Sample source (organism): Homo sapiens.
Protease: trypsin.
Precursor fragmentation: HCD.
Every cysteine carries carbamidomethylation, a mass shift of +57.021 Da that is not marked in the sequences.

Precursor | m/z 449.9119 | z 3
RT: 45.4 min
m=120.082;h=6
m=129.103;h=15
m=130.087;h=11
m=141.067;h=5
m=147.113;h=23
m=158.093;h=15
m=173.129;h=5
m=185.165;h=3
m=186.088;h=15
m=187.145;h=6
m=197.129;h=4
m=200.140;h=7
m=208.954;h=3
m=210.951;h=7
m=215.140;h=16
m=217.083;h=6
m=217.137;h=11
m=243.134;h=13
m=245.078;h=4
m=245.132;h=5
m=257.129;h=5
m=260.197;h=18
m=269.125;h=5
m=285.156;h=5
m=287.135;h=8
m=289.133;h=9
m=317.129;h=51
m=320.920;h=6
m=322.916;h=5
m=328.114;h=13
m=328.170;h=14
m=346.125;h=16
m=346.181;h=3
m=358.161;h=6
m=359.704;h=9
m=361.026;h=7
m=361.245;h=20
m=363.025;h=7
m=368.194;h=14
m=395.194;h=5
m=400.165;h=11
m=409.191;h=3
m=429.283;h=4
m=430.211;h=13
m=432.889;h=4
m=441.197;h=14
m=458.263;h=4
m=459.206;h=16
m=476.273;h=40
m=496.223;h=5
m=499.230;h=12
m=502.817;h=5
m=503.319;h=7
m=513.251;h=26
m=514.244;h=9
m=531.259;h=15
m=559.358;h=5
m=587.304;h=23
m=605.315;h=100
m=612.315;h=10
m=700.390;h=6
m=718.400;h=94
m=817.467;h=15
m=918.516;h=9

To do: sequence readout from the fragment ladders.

The precursor at m/z 449.9119, charge 3+, has a neutral mass of 1346.714 Da.

The y series goes from the C-terminus, and its starting value is water plus a proton (19.018):
y1 147.113: +128.095 = K
y2 260.197: +113.084 = L/I
y3 361.245: +101.048 = T
y4 476.273: +115.028 = maybe D
y5 605.315: +129.042 = E
y6 718.400: +113.085 = L/I
y7 817.467: +99.067 = V
y8 918.516: +101.049 = T
Delta mass, final y ion to intact peptide (MH+): 429.21 = a gap, not read here

With a proton (1.007) as the starting point, the b ladder from the N-terminus reads:
b2 186.088: +185.081 = a gap (could be A + N, or G + Q, in either order)
b3 317.129: +131.041 = M
b4 430.211: +113.082 = L/I
b5 531.259: +101.048 = T

Partial sequence: [185.081]MLTVLE[115.028]TLK. L = Leu or Ile.

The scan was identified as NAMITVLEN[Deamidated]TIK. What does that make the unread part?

- NA: calculated 185.080, observed 185.081
- N[Deamidated]: calculated 115.027, observed 115.028
Whole peptide: calculated 1346.712 Da, measured 1346.714.

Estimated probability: 99%
Matched peaks:
y(1)-H2O 129.103
y(1)-NH3 130.087
y(1) 147.113
a(2) 158.093
b(2) 186.088
internal IT-CO 187.145
internal IT-H2O 197.129
internal IT 215.140
internal N[Deamidated]T 217.083
internal MI-CO 217.137
internal LE 243.134
internal EN[Deamidated] 245.078
internal MI 245.132
y(2) 260.197
a(3) 289.133
b(3) 317.129
internal EN[Deamidated]T-H2O 328.114
internal MIT-H2O 328.170
internal EN[Deamidated]T 346.125
internal MIT 346.181
internal LEN[Deamidated] 358.161
y(6)++ 359.704
y(3) 361.245
b(4) 430.211
y(4)-H2O 458.263
internal LEN[Deamidated]T 459.206
y(4) 476.273
b(5)-H2O 513.251
b(5) 531.259
y(5)-H2O 587.304
y(5) 605.315
b(6)-H2O 612.315
y(6)-H2O 700.390
y(6) 718.400
y(7) 817.467
y(8) 918.516